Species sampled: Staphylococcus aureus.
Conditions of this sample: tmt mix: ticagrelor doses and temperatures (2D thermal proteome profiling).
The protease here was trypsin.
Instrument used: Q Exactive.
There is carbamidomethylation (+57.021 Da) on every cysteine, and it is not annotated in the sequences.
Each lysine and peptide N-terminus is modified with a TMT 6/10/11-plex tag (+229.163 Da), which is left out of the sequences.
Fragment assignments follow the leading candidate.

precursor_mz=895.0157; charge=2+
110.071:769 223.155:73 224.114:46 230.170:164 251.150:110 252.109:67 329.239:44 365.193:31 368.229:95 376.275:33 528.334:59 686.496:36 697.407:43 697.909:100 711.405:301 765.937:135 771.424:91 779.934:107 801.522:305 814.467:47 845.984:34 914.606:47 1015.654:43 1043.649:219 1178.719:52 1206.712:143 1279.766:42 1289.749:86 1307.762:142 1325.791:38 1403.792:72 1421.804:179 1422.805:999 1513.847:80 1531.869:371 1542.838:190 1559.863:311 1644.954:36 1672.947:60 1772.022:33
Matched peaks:
368.229: y3
329.239: b1
686.496: b2
801.522: b3
914.606: b4
1043.649: b5
1206.712: b6
1307.762: b7
1421.804: b8
711.405: b8²⁺
779.934: b9²⁺
1289.749: b7-H2O
1403.792: b8-H2O
771.424: b9-NH3²⁺
1015.654: a5
1178.719: a6
1279.766: a7
223.155: HL-CO internal
224.114: NH-CO internal
251.150: HL internal
252.109: NH internal
365.193: NHL internal
110.071: imm. H
230.170: whole tag
Top candidate: VKDLEYTNHLV
Posterior probability: 99%
Alternatives: n/a
Modified residues: only the fixed ones
Precursor error: -1.1 ppm
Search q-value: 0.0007
Neutral mass: 1788.017 Da
Residues the ladder does not order: L10-V11